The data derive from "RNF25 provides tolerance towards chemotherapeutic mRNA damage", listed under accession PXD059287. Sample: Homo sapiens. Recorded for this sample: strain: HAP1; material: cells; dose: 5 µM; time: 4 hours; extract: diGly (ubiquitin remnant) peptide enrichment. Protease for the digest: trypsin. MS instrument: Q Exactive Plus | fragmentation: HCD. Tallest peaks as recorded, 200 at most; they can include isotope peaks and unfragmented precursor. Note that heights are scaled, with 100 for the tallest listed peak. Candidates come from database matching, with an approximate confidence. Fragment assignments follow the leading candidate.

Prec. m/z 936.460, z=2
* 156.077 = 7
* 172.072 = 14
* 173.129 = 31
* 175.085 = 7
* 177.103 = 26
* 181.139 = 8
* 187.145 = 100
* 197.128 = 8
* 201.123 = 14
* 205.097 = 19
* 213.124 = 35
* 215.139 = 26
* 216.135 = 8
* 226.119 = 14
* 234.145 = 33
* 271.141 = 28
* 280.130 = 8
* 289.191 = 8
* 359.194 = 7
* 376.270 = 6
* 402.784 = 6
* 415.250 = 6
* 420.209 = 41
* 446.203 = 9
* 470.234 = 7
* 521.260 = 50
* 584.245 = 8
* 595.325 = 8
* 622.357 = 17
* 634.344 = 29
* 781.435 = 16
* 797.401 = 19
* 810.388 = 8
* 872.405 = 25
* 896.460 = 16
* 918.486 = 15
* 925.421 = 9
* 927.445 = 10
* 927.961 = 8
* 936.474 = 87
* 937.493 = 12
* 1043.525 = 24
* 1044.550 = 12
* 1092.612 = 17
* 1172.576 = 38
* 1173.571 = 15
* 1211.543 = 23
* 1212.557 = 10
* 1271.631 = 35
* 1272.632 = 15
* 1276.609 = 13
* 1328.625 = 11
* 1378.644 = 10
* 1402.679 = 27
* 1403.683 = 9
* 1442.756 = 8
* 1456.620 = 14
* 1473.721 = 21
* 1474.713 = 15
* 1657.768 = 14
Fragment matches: 181.139 [y1] | 595.325 [y5] | 781.435 [y7] | 896.460 [y8] | 1043.525 [y9] | 1172.576 [y10] | 1271.631 [y11] | 1402.679 [y12] | 1473.721 [y13] | 172.072 [b2] | 271.141 [b3] | 470.234 [b5] | 584.245 [b6-NH3] | 927.445 [parent-H2O^2+] | 927.961 [parent-NH3^2+] | 1173.571 [y10 iso1] | 1272.632 [y11 iso1] | 1403.683 [y12 iso1] | 1474.713 [y13 iso1]
Best match: NGVQAMVEFDSVQSAQR[Label:13C(6)]
P(correct): 99%
Matched intensity: 28% | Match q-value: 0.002 | From protein: Heterogeneous nuclear ribonucleoprotein L (HNRNPL, P14866) | Species: Homo sapiens | Observed mass: 1870.905 Da | Stretches of unproven order: N1-G2, S11-V12, Q13-Q16